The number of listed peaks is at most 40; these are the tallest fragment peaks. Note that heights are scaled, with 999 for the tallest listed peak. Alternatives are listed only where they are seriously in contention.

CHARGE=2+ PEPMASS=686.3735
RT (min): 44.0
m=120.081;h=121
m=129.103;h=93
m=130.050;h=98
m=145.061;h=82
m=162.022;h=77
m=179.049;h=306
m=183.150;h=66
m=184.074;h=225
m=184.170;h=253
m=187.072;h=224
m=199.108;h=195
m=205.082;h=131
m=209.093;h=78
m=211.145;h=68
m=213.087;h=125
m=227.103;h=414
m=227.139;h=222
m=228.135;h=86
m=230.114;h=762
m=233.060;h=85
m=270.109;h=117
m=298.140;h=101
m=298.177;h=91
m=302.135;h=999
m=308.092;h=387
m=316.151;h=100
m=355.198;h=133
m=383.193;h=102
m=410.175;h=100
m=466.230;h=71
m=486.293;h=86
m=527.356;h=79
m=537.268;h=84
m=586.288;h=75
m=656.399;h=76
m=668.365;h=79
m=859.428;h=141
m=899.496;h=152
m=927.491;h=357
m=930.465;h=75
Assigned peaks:
205.082 → y(2) +EG
302.135 → y(3) +P
316.151 → b(3) +DTV
187.072 → y(2)-H2O
298.140 → b(3)-H2O
Possible peptides:
- DTVVKSVIVEPEG, 0.90
Calculated mass: 1370.7293 Da
Share of listed intensity explained: 22%
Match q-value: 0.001
Order not shown by the fragments: D1-V3, V4-E10, E12-G13

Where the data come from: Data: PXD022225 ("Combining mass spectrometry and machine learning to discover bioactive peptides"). The sample was prepared from Mus musculus. Sample details: material: liver; strain: C57BL/KS; genotype: Lepr db/+; health: lean control; time: age 15 weeks. Peptides analyzed as is, no protease digest. The spectra were recorded with HCD fragmentation.